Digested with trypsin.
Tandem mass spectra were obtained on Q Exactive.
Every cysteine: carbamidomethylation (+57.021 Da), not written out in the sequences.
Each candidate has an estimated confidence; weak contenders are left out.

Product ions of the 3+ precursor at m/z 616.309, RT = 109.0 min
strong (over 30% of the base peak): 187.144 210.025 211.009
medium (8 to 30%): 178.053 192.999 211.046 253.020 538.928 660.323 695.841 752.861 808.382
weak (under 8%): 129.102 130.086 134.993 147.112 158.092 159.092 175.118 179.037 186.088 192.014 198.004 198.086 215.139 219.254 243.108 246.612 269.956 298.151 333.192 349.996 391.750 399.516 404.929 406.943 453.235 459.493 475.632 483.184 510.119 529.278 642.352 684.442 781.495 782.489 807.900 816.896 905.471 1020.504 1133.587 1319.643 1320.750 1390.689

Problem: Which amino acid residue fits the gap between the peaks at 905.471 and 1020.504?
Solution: Gap 115.033: aspartate (D), residue mass 115.027.

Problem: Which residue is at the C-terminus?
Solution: The residue is lysine (K).

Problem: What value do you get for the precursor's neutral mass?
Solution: 1845.905 Da [(m/z − 1.00728) × 3].

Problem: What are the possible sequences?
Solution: {"TLQNAGELDMARDVWK": 0.99}

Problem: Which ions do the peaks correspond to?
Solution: a2+ = 187.144, y14-NH3++ = 808.382, y13++ = 752.861, y11++ = 660.323, y12++ = 695.841, W immonium = 159.092, b2+ = 215.139, y1-NH3+ = 130.086, y2+ = 333.192, y9+ = 1133.587, y1-H2O+ = 129.102, y11+ = 1319.643, int. NAG = 243.108, y7+ = 905.471, y7++ = 453.235, y12+ = 1390.689, y1+ = 147.112, y8+ = 1020.504, y14-H2O++ = 807.900, y14++ = 816.896, y4-H2O+ = 529.278